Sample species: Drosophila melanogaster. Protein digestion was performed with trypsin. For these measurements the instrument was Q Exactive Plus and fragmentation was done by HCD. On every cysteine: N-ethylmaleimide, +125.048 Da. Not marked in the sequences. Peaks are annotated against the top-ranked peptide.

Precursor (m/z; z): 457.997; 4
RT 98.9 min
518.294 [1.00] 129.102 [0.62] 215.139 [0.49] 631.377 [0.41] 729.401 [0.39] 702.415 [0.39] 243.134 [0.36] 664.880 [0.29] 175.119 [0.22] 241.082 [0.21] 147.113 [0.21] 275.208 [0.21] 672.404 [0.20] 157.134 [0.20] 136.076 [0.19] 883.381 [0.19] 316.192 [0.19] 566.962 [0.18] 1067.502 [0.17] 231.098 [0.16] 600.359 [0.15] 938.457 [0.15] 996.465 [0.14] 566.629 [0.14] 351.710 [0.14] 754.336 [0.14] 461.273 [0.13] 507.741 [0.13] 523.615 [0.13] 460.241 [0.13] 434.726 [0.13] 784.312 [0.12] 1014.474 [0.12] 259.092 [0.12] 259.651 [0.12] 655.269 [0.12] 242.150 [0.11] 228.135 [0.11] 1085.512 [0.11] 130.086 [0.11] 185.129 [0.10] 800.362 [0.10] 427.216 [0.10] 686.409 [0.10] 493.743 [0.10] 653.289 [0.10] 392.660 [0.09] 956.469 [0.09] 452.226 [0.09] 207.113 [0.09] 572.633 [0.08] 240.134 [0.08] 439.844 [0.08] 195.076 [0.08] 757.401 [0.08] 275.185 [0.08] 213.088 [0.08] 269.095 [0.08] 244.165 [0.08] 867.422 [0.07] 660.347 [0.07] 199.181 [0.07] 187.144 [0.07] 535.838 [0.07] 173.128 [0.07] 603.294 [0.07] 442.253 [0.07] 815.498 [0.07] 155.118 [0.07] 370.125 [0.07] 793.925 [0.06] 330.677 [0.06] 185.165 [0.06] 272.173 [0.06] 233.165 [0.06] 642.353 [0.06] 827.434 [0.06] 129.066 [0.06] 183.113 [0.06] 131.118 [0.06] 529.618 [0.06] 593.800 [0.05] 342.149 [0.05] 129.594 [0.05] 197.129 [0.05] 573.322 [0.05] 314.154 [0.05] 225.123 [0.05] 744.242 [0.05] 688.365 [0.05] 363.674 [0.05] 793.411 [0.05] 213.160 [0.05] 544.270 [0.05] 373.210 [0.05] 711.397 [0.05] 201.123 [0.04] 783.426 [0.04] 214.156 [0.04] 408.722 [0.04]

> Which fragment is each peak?
y1 at 147.113, y2 at 275.208, y4 at 461.273, y5 at 518.294, y5++ at 259.651, y6 at 631.377, y6++ at 316.192, y7 at 702.415, y7++ at 351.710, y8 at 815.498, y10++ at 535.838, y11++ at 600.359, y12++ at 664.880, y13++ at 729.401, y14++ at 793.925, y14+++ at 529.618, y15+++ at 572.633, b2 at 243.134, b8 at 1014.474, b8++ at 507.741, y1-H2O at 129.102, y1-NH3 at 130.086, y2-NH3++ at 129.594, b2-H2O at 225.123, b8-H2O at 996.465, a2 at 215.139, LA-CO internal at 157.134, LA internal at 185.129, VL-CO internal at 185.165, VL internal at 213.160, LGG internal at 228.135, EE-CO internal at 231.098, EE-H2O internal at 241.082, ALG internal at 242.150, EE internal at 259.092

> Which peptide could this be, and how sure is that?
IEEEEERVLALGGEKK
Reliability: 99%

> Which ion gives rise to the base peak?
m/z 518.294 is y5: the last 5 residues (GGEKK), charge 1+.

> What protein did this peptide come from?
Myosin heavy chain, non-muscle (zip, Q99323), residues 1015 to 1030 (not unique: other genes encoding it, 1).